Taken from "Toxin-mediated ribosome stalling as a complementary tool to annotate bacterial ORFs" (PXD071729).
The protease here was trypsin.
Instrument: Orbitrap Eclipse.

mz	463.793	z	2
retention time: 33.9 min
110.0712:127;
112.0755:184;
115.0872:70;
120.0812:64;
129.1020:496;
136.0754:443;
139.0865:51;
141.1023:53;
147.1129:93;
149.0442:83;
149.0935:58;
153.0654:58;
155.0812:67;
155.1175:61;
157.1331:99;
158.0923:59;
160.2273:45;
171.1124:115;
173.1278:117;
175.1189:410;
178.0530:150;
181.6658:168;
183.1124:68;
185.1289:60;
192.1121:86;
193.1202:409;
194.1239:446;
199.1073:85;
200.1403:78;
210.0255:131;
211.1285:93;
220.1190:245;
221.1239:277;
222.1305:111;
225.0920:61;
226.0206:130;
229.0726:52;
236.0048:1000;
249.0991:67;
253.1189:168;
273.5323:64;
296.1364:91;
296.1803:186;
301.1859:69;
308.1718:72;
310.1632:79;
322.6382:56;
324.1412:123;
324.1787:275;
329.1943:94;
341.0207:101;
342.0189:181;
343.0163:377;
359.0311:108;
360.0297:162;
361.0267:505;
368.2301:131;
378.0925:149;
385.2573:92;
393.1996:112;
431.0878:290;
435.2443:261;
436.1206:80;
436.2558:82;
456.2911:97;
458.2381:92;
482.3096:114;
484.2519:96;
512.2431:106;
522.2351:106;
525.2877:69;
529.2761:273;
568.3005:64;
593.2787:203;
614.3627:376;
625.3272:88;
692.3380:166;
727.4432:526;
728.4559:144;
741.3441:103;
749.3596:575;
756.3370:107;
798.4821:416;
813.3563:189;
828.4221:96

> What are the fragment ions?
{"y1 +R": 175.1189, "y3 +PI": 385.2573, "y4 +A": 456.2911, "y6 +GT": 614.3627, "y7 +L": 727.4432, "y8 +A": 798.4821, "b2 +KA": 200.1403, "y1-NH3": 158.0923, "y3-NH3": 368.2301, "b2-NH3": 183.1124}

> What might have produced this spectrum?
#1 KALGTAPIR (prob. 99%)

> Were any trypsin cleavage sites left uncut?
The sequence shows 1: after K1.

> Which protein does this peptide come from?
Uncharacterized protein Rv1993c (Rv1993c, P9WLP5), residues 29 to 37.

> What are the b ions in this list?
b2.